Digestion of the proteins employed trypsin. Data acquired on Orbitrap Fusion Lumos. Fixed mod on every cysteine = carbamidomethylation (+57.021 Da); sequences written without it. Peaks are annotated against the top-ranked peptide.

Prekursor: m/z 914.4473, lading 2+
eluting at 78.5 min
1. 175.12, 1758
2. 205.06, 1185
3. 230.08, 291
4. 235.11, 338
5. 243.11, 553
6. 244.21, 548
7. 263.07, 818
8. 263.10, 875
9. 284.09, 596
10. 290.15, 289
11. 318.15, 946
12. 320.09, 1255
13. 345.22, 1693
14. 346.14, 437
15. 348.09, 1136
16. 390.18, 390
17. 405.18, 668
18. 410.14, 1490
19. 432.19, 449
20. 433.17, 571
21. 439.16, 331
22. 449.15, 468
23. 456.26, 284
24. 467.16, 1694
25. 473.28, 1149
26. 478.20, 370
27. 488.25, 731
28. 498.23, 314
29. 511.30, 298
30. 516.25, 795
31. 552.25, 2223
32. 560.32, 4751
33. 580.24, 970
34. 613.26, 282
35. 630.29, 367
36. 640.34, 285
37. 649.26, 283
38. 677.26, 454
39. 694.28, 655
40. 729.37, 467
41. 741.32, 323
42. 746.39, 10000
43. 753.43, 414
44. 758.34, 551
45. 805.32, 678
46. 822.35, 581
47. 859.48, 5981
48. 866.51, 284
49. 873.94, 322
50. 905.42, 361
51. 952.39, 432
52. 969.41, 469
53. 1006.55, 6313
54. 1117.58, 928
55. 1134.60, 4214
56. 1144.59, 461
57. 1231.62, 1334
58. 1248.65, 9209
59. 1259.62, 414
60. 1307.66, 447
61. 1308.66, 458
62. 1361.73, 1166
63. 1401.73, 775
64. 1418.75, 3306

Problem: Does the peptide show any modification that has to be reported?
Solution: Yes, it has oxidation on M3.

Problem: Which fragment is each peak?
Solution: 175.12 -> y1, 345.22 -> y3, 473.28 -> y4, 560.32 -> y5, 746.39 -> y6, 859.48 -> y7, 1006.55 -> y8, 1134.60 -> y9, 1248.65 -> y10, 1361.73 -> y11, 1418.75 -> y12, 263.10 -> b2, 410.14 -> b3, 467.16 -> b4, 580.24 -> b5, 694.28 -> b6, 822.35 -> b7, 969.41 -> b8, 456.26 -> y4-NH3, 729.37 -> y6-NH3, 1117.58 -> y9-NH3, 1231.62 -> y10-NH3, 1401.73 -> y12-NH3, 346.14 -> b3-CH4SO, 449.15 -> b4-H2O, 516.25 -> b5-CH4SO, 630.29 -> b6-CH4SO, 677.26 -> b6-NH3, 758.34 -> b7-CH4SO, 805.32 -> b7-NH3, 905.42 -> b8-CH4SO, 952.39 -> b8-NH3, 235.11 -> a2, 439.16 -> a4, 552.25 -> a5, 205.06 -> int. M(ox)G, 243.11 -> int. NQ, 263.07 -> int. DM(ox), 318.15 -> int. M(ox)GL, 320.09 -> int. DM(ox)G, 390.18 -> int. NQF, 432.19 -> int. M(ox)GLN, 433.17 -> int. DM(ox)GL

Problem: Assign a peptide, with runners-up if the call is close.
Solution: FDM(ox)GLNQFIWSQGIR, probability 0.99

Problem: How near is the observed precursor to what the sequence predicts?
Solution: Theory gives m/z 914.4460; the error is then +1.5 ppm.

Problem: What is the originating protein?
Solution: 60S ribosomal protein L31, putative (EHI_068200, C4LU13), residues 89 to 103 (not unique: other genes encoding it, 1).